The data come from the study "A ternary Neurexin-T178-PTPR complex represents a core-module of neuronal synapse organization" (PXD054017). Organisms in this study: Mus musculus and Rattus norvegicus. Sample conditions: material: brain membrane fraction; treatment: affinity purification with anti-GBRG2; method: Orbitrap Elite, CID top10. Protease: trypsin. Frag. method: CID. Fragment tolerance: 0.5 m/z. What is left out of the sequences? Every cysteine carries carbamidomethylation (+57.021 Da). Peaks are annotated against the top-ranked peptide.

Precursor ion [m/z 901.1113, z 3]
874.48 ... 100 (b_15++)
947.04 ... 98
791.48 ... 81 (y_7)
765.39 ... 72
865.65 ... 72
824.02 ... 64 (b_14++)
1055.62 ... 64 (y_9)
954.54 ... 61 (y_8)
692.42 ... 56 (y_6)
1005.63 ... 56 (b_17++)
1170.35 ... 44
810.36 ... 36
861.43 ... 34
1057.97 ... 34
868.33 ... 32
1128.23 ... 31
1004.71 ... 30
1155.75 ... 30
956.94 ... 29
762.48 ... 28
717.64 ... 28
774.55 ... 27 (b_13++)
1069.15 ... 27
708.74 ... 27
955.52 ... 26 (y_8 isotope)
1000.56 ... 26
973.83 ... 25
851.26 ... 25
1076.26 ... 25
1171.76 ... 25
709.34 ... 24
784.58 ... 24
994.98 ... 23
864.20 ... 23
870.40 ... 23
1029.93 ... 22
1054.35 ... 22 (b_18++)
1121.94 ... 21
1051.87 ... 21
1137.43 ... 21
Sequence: NEDEDSPNK[Formyl]LYTLVTYVPVTTFK
Match confidence: 0.15
Could also be: [Formyl]-NEDEDSPNKLYTLVTYVPVTTFK (confidence 0.10); NEDEDS[Formyl]PNKLYTLVTYVPVTTFK (confidence 0.05)
The fragments leave the site open.
Measured neutral mass: 2700.312 Da